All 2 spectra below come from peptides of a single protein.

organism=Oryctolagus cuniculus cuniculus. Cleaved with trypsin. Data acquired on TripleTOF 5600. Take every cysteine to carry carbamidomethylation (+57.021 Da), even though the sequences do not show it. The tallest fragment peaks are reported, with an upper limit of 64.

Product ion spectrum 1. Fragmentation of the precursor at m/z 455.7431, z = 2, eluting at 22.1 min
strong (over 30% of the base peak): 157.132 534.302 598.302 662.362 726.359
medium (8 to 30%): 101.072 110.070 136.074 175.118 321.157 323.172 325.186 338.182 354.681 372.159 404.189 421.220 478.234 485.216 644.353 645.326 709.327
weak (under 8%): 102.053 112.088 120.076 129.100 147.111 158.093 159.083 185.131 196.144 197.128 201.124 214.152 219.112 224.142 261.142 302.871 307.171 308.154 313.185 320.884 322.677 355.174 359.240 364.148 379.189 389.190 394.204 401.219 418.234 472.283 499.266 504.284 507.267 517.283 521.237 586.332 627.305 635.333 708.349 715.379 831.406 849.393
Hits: {"AIQIM(+15.99)YR": "99%"}
Explained peaks:
101.072,immonium Q
112.088,immonium R-NH3
136.074,immonium Y
157.132,a2+
158.093,y1-NH3+
175.118,y1+
185.131,b2+
313.185,b3+
321.157,y2-NH3+
338.182,y2+
355.174,y5-NH3++
421.220,y3-CH4SO+
485.216,y3+
534.302,y4-CH4SO+
598.302,y4+
662.362,y5-CH4SO+
709.327,y5-NH3+
726.359,y5+

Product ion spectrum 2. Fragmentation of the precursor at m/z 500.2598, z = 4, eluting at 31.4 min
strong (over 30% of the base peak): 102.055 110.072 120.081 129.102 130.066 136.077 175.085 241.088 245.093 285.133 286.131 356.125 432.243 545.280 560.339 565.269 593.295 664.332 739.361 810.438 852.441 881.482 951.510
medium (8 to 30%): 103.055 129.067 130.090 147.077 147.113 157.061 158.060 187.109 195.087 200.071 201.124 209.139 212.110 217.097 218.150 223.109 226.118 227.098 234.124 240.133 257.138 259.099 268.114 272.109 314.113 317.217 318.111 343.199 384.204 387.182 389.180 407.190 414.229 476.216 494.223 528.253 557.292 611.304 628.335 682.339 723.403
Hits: {"NFQEIKEEVASYKDVAK": "99%"}
Explained peaks:
102.055,immonium E
120.081,immonium F
129.102,y1-H2O+
136.077,immonium Y
147.113,y1+
201.124,y2-NH3+
218.150,y2+
234.124,a2+
245.093,b2-NH3+
317.217,y3+
343.199,internal KDV
407.190,internal YKD
414.229,y4-H2O+
432.243,y4+
494.223,internal SYKD
560.339,y5+
611.304,y11-NH3++
723.403,y6+
810.438,y7+
881.482,y8+

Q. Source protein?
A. Carboxypeptidase Q (CPQ, G1T7A8).

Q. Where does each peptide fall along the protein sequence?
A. NFQEIKEEVASYKDVAK (32-48), AIQIMYR (87-93).

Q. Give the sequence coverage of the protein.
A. 24 of 472 residues (5%).